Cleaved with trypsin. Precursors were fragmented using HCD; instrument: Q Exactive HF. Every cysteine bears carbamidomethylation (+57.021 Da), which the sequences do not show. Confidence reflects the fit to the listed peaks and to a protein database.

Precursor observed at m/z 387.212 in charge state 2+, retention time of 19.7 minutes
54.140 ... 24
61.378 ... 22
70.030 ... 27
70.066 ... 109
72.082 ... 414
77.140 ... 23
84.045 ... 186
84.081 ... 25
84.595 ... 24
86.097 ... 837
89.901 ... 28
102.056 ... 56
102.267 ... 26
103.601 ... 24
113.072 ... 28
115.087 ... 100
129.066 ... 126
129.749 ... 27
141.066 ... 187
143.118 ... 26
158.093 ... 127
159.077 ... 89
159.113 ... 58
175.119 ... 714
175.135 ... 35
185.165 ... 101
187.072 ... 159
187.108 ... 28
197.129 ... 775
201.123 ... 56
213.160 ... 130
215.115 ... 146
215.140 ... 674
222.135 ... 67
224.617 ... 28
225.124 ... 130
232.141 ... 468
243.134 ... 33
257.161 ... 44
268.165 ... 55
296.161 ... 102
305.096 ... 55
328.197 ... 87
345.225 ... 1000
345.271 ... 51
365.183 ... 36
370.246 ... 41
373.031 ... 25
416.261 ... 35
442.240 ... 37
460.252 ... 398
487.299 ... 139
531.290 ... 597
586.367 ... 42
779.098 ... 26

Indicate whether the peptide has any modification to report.
Negative.

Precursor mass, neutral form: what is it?
Mass (neutral) 772.409 Da, computed as (m/z − 1.00728) × 2.

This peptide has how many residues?
It has 7 residues.

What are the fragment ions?
ion	m/z
y_3	345.225
imm(L/I)	86.097
y_1	175.119
a_2	215.140
y_5	531.290
y_2	232.141
y_4	460.252
imm(E-H2O)	84.045
int. AD	187.072
y_2-NH3	215.115
b_2-H2O	225.124
y_1-NH3	158.093
b_3-H2O	296.161
int. AD-CO	159.077
y_3-NH3	328.197
a_1	102.056
y_4-H2O	442.240
b_2	243.134

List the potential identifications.
ELADLGR
Assignment confidence: very strong, 99%
Lower-ranked matches: none in contention